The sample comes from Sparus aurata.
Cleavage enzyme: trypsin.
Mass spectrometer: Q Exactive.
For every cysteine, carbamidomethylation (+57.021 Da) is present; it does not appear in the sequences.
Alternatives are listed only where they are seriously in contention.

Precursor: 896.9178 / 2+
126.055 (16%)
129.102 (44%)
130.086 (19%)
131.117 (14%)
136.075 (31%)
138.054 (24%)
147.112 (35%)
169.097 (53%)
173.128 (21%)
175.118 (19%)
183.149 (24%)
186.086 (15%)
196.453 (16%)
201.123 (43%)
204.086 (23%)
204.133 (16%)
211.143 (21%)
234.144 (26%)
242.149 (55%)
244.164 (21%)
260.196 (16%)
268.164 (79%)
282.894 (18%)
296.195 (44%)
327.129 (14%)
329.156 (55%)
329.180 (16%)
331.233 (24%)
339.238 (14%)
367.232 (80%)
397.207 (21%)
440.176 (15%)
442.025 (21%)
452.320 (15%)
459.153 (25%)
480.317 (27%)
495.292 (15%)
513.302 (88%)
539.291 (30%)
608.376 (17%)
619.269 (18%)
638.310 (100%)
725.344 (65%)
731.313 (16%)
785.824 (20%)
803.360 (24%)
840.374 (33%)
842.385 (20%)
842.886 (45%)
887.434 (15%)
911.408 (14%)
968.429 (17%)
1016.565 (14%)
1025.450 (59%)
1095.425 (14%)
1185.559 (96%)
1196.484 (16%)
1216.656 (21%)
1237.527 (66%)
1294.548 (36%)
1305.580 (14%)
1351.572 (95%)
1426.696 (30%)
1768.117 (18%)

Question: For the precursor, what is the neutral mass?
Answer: 1791.821 Da, from (m/z − 1.00728) × 2.

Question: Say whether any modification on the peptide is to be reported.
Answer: No, none to report.

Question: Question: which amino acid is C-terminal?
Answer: Lysine, written K.

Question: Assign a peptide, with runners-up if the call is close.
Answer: LSLQGGPDGGADSPGSYSK
Confidence in the match: high
Alternative assignments: n/a

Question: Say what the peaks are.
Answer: 129.102 y1-H2O+ | 130.086 y1-NH3+ | 136.075 Imm-Y | 147.112 y1+ | 173.128 a2+ | 186.086 int(GGA) | 201.123 b2+ | 234.144 y2+ | 296.195 b3-H2O+ | 327.129 int(GGPD) | 329.180 int(SLQ) | 397.207 y3+ | 619.269 y13++ | 638.310 y6+ | 725.344 y7+ | 731.313 y16-H2O++ | 840.374 y8+ | 911.408 y9+ | 968.429 y10+ | 1025.450 y11+ | 1237.527 y13+ | 1294.548 y14+ | 1351.572 y15+

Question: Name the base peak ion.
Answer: Ion y6+ is the peak at m/z 638.310: the last 6 residues (PGSYSK), charge 1+.

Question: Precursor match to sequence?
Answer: m/z calculated: 896.9210. Resulting error: -3.6 ppm.

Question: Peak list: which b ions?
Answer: b2.

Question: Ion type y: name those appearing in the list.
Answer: y1, y2, y3, y6, y7, y8, y9, y10, y11, y13, y14 and y15.